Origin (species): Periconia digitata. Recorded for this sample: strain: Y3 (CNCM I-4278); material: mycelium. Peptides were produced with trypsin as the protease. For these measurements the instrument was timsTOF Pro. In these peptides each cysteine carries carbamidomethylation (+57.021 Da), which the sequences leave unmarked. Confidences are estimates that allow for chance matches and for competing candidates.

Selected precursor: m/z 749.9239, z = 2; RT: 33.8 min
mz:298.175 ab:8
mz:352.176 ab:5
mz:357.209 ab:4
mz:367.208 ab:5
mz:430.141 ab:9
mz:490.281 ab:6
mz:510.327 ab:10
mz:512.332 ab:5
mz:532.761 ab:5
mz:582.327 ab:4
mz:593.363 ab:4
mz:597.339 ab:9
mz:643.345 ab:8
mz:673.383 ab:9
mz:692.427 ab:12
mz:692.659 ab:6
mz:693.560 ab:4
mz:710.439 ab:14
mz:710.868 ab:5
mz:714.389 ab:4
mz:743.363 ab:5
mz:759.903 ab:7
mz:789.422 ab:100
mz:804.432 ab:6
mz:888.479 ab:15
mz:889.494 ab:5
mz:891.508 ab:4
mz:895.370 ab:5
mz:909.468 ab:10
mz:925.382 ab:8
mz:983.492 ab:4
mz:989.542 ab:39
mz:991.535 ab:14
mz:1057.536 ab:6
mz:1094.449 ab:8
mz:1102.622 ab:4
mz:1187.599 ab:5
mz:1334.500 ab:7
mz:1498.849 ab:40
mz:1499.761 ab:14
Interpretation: SPIVITVPTPVGYR (90%)
Modified residues: none
Precursor mass error: -14.8 ppm
Bond coverage: 4 of 13
Protein: NmrA-like domain-containing protein (PDIGIT_LOCUS2739, A0A9W4U7A2)
Position in protein: 240-253
Observed mass: 1497.833 Da
Residues the ladder does not order: S1-I3, T6-V7, P8-R14
What each peak is: 789.422 y7; 989.542 y9; 1102.622 y10; 298.175 b3; 510.327 b5; 710.439 b7; 593.363 b6-H2O; 692.427 b7-H2O; 1498.849 prec